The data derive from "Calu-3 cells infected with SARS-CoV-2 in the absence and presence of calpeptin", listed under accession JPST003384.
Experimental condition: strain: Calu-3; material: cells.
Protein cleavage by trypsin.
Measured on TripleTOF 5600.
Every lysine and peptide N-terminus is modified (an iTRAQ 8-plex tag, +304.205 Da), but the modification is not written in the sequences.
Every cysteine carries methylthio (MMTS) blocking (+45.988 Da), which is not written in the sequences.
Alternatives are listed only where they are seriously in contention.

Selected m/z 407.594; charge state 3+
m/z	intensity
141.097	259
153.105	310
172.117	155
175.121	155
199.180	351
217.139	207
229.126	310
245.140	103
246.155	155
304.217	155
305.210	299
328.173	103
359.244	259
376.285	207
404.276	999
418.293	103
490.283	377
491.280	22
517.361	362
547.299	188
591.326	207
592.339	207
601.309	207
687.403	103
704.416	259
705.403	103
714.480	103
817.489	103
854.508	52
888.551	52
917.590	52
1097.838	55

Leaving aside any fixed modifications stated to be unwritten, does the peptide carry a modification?
No, none to report.

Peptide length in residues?
Peptide length = 8 residues.

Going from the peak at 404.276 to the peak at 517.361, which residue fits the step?
Here the gap is 113.085, a match for leucine or isoleucine (L/I) with its residue mass of 113.084.

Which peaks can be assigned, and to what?
- 175.121: y1
- 246.155: y2
- 359.244: y3
- 490.283: y4
- 591.326: y5
- 704.416: y6
- 817.489: y7
- 404.276: b1
- 517.361: b2
- 229.126: y2-NH3
- 376.285: a1
- 305.210: intact tag

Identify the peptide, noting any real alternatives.
VLLTMIAR (near certain, 99%)

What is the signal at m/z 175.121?
The ion observed at m/z 175.121 is y1. It represents the last residue (R), charge 1+.

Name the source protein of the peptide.
Vesicle-trafficking protein SEC22b (SEC22B, O75396), residues 2 to 9.